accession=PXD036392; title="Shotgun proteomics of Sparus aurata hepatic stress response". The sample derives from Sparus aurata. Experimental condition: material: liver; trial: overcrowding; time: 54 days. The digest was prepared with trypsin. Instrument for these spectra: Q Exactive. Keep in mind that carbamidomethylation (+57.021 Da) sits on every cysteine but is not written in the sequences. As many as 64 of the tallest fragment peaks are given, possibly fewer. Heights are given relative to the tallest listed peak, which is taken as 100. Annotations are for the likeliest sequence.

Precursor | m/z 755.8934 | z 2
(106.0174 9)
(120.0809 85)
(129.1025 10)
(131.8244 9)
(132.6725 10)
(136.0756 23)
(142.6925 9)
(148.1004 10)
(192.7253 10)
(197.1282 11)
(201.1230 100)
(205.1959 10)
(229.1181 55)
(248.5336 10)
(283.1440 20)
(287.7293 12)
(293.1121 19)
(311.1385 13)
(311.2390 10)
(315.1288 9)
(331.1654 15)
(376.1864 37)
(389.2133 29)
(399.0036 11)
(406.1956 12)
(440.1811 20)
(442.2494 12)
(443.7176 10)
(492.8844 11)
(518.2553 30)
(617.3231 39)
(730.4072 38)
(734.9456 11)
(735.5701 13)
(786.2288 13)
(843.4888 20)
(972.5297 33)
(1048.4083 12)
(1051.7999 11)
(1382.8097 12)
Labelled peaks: y3 +NQK (389.2133) | y4 +E (518.2553) | y5 +V (617.3231) | y6 +L (730.4072) | y7 +I (843.4888) | y8 +E (972.5297) | b2 +DI (229.1181) | b3 +F (376.1864) | y1-H2O (129.1025) | a2 (201.1230) | int. FY-CO (283.1440) | int. YE (293.1121) | int. FY (311.1385) | int. YEI (406.1956) | int. FYE (440.1811) | Imm-F (120.0809) | Imm-Y (136.0756)
Suggested sequence: DIFYEILVENQK
ID confidence: 99%
Could also be: nothing close
Modified residues: none
Theoretical neutral mass: 1509.7715 Da
Intensity explained: 70%
Bonds covered: 8 of 11
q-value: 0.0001
From protein: PYD and CARD domain containing (LOC115567534, A0A671Y314)
Protein positions: 176-187
Taxon: Sparus aurata